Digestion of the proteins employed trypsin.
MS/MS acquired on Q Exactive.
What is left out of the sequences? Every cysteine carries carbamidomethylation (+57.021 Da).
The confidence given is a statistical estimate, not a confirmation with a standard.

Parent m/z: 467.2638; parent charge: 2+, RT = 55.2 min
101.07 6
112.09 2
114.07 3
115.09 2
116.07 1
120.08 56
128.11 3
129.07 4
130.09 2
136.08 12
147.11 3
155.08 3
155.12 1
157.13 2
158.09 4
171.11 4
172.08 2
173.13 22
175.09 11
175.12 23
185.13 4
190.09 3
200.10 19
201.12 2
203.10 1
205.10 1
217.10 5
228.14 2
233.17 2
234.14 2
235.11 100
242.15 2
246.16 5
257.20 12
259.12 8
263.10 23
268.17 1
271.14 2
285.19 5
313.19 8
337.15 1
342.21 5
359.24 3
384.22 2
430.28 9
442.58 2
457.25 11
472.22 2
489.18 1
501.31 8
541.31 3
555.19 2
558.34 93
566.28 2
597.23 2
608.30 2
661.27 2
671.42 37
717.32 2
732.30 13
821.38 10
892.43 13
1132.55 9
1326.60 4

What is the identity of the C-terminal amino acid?
Arginine, written R.

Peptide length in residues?
Its length is 9 residues.

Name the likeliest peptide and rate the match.
DFIGAALAR
Confidence: almost certain
Other candidates: -

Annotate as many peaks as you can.
GA-CO internal at 101.07; Imm-R-NH3 at 112.09; Imm-F at 120.08; GA internal at 129.07; AL-CO internal at 157.13; y1-NH3 at 158.09; IG internal at 171.11; y1 at 175.12; AL internal at 185.13; GAA internal at 200.10; a2 at 235.11; IGA internal at 242.15; y2 at 246.16; b2 at 263.10; IGAA internal at 313.19; y3-NH3 at 342.21; y3 at 359.24; y4 at 430.28; y5 at 501.31; y6-NH3 at 541.31; y6 at 558.34; y7 at 671.42

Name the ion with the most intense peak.
m/z 235.11 is labelled a2, which refers to the first 2 residues (DF), charge 1+, minus CO.

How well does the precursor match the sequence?
The theoretical m/z is 467.2613, which gives an error of +5.4 ppm.

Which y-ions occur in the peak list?
y1, y2, y3, y4, y5, y6 and y7.